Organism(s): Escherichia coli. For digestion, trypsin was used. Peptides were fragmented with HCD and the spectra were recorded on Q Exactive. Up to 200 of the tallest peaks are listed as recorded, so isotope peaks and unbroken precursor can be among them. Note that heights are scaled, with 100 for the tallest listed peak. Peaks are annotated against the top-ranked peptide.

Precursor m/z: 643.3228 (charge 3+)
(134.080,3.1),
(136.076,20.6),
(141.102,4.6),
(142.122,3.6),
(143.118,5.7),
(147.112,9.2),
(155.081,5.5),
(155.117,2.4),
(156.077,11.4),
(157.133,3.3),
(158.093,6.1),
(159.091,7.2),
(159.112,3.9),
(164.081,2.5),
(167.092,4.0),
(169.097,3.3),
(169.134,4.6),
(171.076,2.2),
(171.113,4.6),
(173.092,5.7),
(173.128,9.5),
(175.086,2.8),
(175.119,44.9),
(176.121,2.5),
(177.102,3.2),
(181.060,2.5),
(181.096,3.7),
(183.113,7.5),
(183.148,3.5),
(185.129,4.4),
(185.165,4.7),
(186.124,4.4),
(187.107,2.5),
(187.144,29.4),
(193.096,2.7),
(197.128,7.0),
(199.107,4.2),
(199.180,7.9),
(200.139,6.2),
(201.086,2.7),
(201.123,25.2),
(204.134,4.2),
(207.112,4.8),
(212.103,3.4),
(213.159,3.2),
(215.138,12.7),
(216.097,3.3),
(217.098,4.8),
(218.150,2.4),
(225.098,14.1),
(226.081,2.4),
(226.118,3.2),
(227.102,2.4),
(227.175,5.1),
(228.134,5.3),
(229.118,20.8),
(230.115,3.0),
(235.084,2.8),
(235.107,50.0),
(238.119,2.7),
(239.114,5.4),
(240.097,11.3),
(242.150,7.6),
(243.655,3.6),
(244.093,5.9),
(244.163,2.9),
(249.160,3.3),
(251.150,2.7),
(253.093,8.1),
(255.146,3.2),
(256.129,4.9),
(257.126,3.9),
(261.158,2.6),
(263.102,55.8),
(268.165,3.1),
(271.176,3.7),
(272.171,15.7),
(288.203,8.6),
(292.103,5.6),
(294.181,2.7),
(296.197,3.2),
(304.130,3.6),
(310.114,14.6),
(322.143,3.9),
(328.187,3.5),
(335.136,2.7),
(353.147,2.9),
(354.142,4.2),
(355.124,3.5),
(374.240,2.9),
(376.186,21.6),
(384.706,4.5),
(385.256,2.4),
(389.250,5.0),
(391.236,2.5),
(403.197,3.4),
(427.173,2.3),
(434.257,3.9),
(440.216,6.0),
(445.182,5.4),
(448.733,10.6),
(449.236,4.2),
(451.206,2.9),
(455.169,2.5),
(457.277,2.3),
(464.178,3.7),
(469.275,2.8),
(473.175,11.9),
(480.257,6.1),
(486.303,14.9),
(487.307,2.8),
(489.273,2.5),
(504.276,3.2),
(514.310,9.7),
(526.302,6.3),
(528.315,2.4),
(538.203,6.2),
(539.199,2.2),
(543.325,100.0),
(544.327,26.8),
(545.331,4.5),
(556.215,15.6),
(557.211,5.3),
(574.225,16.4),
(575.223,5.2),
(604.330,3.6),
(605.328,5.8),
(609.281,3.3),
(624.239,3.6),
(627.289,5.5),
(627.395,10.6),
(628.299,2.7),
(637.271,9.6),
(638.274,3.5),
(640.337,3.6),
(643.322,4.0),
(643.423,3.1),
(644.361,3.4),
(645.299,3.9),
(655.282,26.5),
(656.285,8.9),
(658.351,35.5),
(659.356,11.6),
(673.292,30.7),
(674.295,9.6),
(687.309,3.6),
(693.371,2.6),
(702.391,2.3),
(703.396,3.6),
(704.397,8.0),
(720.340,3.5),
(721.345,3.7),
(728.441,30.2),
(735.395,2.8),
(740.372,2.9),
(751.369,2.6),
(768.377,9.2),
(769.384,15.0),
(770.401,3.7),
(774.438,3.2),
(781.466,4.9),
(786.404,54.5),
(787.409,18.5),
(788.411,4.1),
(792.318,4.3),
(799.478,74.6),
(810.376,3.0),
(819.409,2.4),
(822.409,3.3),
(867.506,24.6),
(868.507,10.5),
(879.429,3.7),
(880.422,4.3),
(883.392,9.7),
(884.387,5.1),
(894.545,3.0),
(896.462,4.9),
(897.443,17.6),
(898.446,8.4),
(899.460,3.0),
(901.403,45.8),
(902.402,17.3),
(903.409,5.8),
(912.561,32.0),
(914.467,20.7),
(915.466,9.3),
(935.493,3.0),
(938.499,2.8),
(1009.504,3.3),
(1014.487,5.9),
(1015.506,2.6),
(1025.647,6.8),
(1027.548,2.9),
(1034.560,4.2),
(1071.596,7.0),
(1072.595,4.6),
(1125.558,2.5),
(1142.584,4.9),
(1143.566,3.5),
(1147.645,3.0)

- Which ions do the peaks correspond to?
  y1: 175.119
y2: 288.203
y3: 389.250
y4: 486.303
y4^2: 243.655
y5: 543.325
y6: 658.351
y7: 786.404
y8: 914.467
y9: 1027.548
y10: 1142.584
b2: 253.093
b3: 310.114
b4: 473.175
b5: 574.225
b6: 673.292
b8: 901.403
b8^2: 451.206
b9: 1014.487
y1-NH3: 158.093
y2-NH3: 271.176
y3-H2O^2: 186.124
y4-NH3: 469.275
y5-NH3: 526.302
y6-H2O: 640.337
y7-NH3: 769.384
y7-H2O^2: 384.706
y8-H2O: 896.462
y8-NH3: 897.443
y8-H2O^2: 448.733
y10-NH3: 1125.558
b2-H2O: 235.084
b3-H2O: 292.103
b4-H2O: 455.169
b5-H2O: 556.215
b6-H2O: 655.282
b8-H2O: 883.392
b11-NH3^2: 627.289
a2: 225.098
a4: 445.182
a6: 645.299
parent^3: 643.322
int. GP: 155.081
int. PT-CO: 171.113
int. TV-CO: 173.128
int. PT-H2O: 181.096
int. TV-H2O: 183.113
int. VL-CO: 185.165
int. TI-CO: 187.144
int. TI-H2O: 197.128
int. PT: 199.107
int. TV: 201.123
int. VL: 213.159
int. TI: 215.138
int. QD-CO: 216.097
int. LD: 229.118
int. GPT-H2O: 238.119
int. IQ: 242.150
int. QD: 244.093
int. GPT: 256.129
int. QQ: 257.126
int. VLD: 328.187
imm(Y): 136.076
y1 iso1: 176.121
y8-H2O^2 iso1: 449.236
y4 iso1: 487.307
y5 iso1: 544.327
y5 iso2: 545.331
b5 iso1: 575.223
b6-H2O iso1: 656.285
y6 iso1: 659.356
b6 iso1: 674.295
y7 iso1: 787.409
y7 iso2: 788.411
y8-NH3 iso1: 898.446
b8 iso1: 902.402
b8 iso2: 903.409
y8 iso1: 915.466

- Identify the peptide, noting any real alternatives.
  1. N[Deamidated]HGYTVLDIQQDGPTIR (0.99)